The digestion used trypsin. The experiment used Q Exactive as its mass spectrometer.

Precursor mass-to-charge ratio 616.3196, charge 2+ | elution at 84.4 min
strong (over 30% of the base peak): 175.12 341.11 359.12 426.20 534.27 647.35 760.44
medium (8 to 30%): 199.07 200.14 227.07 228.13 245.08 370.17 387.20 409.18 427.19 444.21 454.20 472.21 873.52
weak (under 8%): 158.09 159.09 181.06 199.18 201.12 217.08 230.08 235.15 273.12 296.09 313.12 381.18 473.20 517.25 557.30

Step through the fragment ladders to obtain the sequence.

Charge 2+ and m/z 616.3196 put the neutral mass of the precursor at 1230.625 Da.

Here is the y series, read from the C-terminus and starting from water plus a proton (19.018):
y1 175.12: +156.10 = R
y3 387.20: +212.08 = maybe D + P; order not shown
y4 534.27: +147.07 = F
y5 647.35: +113.08 = L/I
y6 760.44: +113.09 = L/I
y7 873.52: +113.08 = L/I
Last y -> MH+ (whole peptide): 358.11 = a stretch that the mass alone does not identify

Beginning at a proton (1.007), read the b ions from the N-terminus:
b2 245.08: +244.07 = maybe D + E, or M(+15.99) + P; order not shown
b3 359.12: +114.04 = N
b4 472.21: +113.09 = L/I

Result: [gap 244.07]NLLLF[gap 212.08]R, incomplete where a mass is shown. Leu and Ile weigh the same, so both are written L.

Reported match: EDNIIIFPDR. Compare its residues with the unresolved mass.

ED accounts for the 244.07 gap (calc. 244.070).
PD accounts for the 212.08 gap (calc. 212.080).
The whole peptide comes to 1230.624 Da, against 1230.625 measured.

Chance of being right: 0.99
Fragment ions:
- 158.09: y1-NH3
- 175.12: y1
- 200.14: internal NI-CO
- 217.08: a2
- 227.07: b2-H2O
- 228.13: internal NI
- 230.08: internal DN
- 245.08: b2
- 273.12: y2-NH3
- 341.11: b3-H2O
- 359.12: b3
- 370.17: y3-NH3
- 387.20: y3
- 444.21: a4
- 454.20: b4-H2O
- 472.21: b4
- 534.27: y4
- 647.35: y5
- 760.44: y6
- 873.52: y7